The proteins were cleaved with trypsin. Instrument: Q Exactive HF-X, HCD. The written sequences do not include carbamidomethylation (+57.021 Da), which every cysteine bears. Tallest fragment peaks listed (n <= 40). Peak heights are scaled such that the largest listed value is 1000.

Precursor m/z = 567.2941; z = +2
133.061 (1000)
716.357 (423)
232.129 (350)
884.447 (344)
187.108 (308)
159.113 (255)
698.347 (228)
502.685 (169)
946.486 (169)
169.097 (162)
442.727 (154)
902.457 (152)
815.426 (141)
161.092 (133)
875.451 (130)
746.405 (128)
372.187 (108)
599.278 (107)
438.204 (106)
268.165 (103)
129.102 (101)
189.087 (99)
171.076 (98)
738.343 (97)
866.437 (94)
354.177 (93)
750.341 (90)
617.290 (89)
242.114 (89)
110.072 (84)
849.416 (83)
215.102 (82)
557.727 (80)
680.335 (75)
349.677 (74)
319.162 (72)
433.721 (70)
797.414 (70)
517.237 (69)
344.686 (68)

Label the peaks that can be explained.
y1 (133.06); SV-CO internal (159.11); SV-H2O internal (169.10); SV internal (187.11); y2-NH3 (215.10); y2 (232.13); y3 (319.16); b6-H2O++ (349.68); b2-H2O (354.18); b2 (372.19); b8-H2O++ (442.73); b5-H2O (599.28); b5 (617.29); b6-H2O (698.35); b6 (716.36); b7-H2O (797.41); b7 (815.43); b8-H2O (884.45); b8 (902.46)

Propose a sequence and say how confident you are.
1) EK(+114.04)SASVVSVN - 99%

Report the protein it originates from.
Uncharacterized conserved protein (A0A0F7SU80), residues 205 to 214.

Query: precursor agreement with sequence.
The calculated m/z comes out at 567.2935, for an error of +1.1 ppm.

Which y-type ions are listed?
y1, y2 and y3.